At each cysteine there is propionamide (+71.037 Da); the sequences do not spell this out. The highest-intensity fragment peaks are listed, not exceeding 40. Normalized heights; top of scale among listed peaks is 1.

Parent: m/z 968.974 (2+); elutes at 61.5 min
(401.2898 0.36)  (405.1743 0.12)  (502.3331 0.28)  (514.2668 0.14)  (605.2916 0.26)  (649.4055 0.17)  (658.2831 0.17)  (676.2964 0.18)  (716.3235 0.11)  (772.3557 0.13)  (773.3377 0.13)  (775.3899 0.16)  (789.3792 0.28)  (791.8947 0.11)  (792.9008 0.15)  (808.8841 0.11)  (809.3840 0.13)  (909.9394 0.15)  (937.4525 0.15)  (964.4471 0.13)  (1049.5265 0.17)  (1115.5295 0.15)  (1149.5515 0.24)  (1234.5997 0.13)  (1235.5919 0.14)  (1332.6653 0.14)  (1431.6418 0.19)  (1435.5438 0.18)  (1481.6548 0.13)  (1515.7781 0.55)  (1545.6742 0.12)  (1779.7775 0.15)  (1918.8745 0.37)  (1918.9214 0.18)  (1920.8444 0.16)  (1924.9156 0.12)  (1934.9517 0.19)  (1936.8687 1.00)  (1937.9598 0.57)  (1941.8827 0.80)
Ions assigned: 605.2916 (y7); 775.3899 (y9); 676.2964 (b7); 789.3792 (b8); 1332.6653 (b14); 1515.7781 (y17-NH3); 658.2831 (b7-H2O)
Shortlist:
* GSMESLALSNATGLSADGGAK	60%
Neutral mass: 1935.933 Da

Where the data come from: Organism: Homo sapiens. Digestion: trypsin. The instrument used was timsTOF Pro.